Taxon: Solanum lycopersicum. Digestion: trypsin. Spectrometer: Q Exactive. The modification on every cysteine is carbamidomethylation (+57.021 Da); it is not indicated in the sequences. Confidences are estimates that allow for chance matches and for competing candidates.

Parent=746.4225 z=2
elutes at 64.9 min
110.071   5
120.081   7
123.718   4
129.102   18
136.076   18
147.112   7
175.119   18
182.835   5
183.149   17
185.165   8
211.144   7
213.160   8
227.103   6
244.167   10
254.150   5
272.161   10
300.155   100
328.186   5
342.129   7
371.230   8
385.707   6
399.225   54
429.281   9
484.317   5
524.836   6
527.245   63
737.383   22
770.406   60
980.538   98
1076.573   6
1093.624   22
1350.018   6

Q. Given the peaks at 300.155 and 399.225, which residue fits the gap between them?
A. Observed 99.070, residue mass 99.068, matched to valine (V).

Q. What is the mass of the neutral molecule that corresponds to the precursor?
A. 1490.830 Da = 2 × (m/z − 1.00728).

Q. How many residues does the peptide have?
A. 14 residues in total.

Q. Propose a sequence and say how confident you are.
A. ADIVLPIPEDGKPK
Confidence in the match: 0.99

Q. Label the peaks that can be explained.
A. 300.155 = b3 | 980.538 = y9 | 527.245 = int. PEDGK | 770.406 = y7 | 399.225 = b4 | 1093.624 = y10 | 129.102 = y1-H2O | 183.149 = int. LP-CO | 272.161 = a3 | 244.167 = y2 | 429.281 = y4 | 371.230 = a4 | 213.160 = int. IV | 185.165 = int. IV-CO | 211.144 = int. LP | 147.112 = y1 | 342.129 = int. PED | 385.707 = y7++ | 227.103 = int. PE | 328.186 = int. DIV

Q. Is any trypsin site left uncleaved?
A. None.